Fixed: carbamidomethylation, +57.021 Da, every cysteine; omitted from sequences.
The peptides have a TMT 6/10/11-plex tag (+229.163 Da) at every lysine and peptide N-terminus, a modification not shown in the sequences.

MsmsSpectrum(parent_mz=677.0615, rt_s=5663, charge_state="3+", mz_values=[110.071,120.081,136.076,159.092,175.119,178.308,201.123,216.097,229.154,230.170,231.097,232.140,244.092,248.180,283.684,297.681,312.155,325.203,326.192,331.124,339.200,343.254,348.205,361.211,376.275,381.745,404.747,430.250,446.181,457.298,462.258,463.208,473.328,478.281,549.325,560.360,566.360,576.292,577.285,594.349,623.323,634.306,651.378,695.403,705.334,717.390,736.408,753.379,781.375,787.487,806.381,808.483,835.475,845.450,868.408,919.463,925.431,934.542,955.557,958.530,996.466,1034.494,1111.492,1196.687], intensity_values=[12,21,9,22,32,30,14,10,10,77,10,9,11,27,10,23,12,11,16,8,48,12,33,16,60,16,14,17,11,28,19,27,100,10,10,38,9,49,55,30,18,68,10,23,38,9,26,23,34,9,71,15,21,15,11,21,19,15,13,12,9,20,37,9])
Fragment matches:
  110.071 imm. H
  120.081 imm. F
  159.092 imm. W
  230.170 whole tag
  297.681 b3(2+)
  339.200 b4-18(2+)
  343.254 b1
  348.205 b4(2+)
  376.275 y1
  404.747 b5(2+)
  457.298 b2
  473.328 y2
  478.281 b6(2+)
  560.360 y3
  566.360 a3
  695.403 b4
  787.487 y5
  808.483 b5
  955.557 b6
Plausible peptides:
1) INHTIFWTNLSPK | secure
Modified residues: only the fixed ones | Elemental formula: C90[13C]8H151N21[15N]2O23 | Monoisotopic mass: 2028.1562 Da | Matched intensity: 37% | Backbone bonds with an ion: 10 of 12 | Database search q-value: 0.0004 | From protein: Superoxide dismutase [Mn], mitochondrial (Sod2, P09671) | Location: 96-108 | Taxon: Mus musculus | Cleavage: one end was not made by the enzyme | Order not shown by the fragments: W7-T8, N9-L10

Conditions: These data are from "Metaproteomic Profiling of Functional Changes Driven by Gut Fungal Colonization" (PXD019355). Sample source (organism): Mus musculus. Digest: trypsin. For these measurements the instrument was Orbitrap Fusion Lumos and fragmentation was done by HCD.